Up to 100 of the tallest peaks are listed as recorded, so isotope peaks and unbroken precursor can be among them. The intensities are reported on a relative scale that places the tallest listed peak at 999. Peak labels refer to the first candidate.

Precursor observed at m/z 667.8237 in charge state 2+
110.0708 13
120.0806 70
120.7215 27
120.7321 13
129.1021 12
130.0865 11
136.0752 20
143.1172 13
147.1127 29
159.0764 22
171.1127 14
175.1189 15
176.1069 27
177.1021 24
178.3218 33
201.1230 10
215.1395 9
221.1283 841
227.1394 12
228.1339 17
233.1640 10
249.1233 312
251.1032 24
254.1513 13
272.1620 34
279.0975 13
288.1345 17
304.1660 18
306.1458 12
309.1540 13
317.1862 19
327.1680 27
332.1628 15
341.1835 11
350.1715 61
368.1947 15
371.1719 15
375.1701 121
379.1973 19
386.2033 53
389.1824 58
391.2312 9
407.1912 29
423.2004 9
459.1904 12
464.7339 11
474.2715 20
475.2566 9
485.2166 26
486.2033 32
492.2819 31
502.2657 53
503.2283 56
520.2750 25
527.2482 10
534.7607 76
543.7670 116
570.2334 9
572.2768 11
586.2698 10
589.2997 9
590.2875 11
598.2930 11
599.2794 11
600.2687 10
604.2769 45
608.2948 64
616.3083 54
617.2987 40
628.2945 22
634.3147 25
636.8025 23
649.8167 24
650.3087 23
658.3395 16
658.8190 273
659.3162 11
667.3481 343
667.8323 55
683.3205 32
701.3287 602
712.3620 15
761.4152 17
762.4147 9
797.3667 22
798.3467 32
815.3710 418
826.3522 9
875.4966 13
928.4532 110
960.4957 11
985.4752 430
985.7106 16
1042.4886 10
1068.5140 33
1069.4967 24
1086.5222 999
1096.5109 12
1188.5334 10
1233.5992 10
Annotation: Imm-F (120.08), y1-H2O (129.10), y1-NH3 (130.09), internal GL-CO (143.12), y1 (147.11), internal TG (159.08), internal GL (171.11), a2 (221.13), internal LN (228.13), b2 (249.12), internal TGL-H2O (254.15), internal TGL (272.16), internal FTG-H2O (288.13), internal FTG (306.15), internal PTQ-H2O (309.15), internal PTQ (327.17), b3-H2O (332.16), b3 (350.17), y2 (375.17), a4 (379.20), internal TGLN (386.20), b4-H2O (389.18), b4 (407.19), y7++ (464.73), y3-H2O (485.22), y3-NH3 (486.20), a5 (492.28), b5-H2O (502.27), y3 (503.23), b5 (520.28), y9-H2O++ (534.76), y9++ (543.77), y4-H2O (586.27), y4 (604.28), y10-H2O++ (608.29), b6-H2O (616.31), y10++ (617.30), b6 (634.31), precursor-H2O++ (658.82), precursor-H2O++ M+1 (659.32), y5-H2O (683.32), y5 (701.33), y6-H2O (797.37), y6-NH3 (798.35), y6 (815.37), y7 (928.45), y8 (985.48), y9-H2O (1068.51), y9-NH3 (1069.50), y9 (1086.52), b10 (1188.53), y10 (1233.60)
Peptide: TFTGLNPTQC(nem)K
ID confidence: 99%
PTMs: N-ethylmaleimide on C10; Precursor error: -0.6 ppm; Matched intensity: 83%; Measured neutral mass: 1333.633 Da; Peptide ends: one end was not made by the enzyme

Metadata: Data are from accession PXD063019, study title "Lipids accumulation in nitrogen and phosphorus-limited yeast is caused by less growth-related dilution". Species in the dataset: Yarrowia lipolytica and Rhodotorula toruloides. Experimental condition: strain: IFO0880; material: cells; method: label-free data-dependent acquisition, Orbitrap Fusion Lumos. Protease for the digest: trypsin. Acquired with HCD fragmentation.